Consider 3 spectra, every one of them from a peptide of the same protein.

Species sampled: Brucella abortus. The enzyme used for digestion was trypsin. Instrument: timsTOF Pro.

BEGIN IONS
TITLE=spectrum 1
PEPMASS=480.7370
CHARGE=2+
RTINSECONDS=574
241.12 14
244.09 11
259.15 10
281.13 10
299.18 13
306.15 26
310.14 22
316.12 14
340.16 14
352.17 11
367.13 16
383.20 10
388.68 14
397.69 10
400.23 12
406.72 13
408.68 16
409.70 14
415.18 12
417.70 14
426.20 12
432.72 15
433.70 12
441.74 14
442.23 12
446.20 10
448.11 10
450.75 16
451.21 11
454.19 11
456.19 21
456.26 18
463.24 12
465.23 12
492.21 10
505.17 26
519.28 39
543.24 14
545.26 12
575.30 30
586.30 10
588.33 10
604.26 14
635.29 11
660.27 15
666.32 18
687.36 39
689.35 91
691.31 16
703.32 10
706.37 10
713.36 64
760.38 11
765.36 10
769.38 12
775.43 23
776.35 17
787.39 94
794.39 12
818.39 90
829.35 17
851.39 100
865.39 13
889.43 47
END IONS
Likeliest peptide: AAENIDAEK (very likely)
Fragment annotation: y5 = 575.30; y6 = 689.35; y7 = 818.39; y7++ = 409.70; y8 = 889.43; int DAE = 316.12

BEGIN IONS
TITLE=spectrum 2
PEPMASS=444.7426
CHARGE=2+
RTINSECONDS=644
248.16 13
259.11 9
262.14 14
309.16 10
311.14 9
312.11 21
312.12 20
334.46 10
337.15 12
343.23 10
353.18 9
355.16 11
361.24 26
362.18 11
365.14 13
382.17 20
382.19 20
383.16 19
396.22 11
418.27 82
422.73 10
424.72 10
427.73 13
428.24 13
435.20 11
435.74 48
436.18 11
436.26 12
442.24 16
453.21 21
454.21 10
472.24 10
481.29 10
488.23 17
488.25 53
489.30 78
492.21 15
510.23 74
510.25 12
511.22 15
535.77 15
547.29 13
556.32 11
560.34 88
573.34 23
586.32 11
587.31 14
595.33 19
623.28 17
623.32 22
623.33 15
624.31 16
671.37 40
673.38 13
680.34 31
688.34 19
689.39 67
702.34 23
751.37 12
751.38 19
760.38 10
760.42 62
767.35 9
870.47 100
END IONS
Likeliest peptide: QAEAAGLTK (near certain)
Fragment annotation: y2 = 248.16; y3 = 361.24; y4 = 418.27; y5 = 489.30; y6 = 560.34; y7 = 689.39; y8 = 760.42; y3-H2O = 343.23; y7-H2O = 671.37; b3-H2O = 311.14; b3-NH3 = 312.12; b4-H2O = 382.17; b4-NH3 = 383.16; b5-H2O = 453.21; b6-H2O = 510.23; b6-NH3 = 511.22; b7-H2O = 623.32; precursor-H2O++ = 435.74

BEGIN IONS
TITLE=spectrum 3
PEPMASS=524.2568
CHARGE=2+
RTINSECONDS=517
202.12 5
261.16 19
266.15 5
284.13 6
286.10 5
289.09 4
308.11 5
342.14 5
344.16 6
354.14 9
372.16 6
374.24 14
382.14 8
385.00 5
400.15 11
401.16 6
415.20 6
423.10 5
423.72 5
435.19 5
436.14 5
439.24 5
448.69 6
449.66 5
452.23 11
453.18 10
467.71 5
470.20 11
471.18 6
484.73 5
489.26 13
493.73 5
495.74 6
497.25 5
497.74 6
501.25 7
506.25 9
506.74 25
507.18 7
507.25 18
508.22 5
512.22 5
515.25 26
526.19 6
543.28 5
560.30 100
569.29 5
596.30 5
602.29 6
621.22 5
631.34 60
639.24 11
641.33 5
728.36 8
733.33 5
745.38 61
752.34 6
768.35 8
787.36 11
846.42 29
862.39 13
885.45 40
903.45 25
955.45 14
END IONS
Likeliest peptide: GSGTNAADINK (near certain)
Fragment annotation: y2 = 261.16; y3 = 374.24; y4 = 489.26; y5 = 560.30; y6 = 631.34; y7 = 745.38; y8 = 846.42; y8++ = 423.72; y9 = 903.45; y9++ = 452.23; y10++ = 495.74; b9 = 787.36; y5-NH3 = 543.28; y7-NH3 = 728.36; y8-NH3++ = 415.20; y9-H2O = 885.45; b5-NH3 = 400.15; b6-H2O = 470.20; b6-NH3 = 471.18; precursor-H2O++ = 515.25; int GTNA = 344.16

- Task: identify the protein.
  Signal recognition particle protein (ffh, Q57B63).

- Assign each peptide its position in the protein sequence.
  AAENIDAEK (307-315), GSGTNAADINK (405-415), QAEAAGLTK (478-486).

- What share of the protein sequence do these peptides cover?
  Of the 523 residues in the protein, the peptides cover 29, or 6%.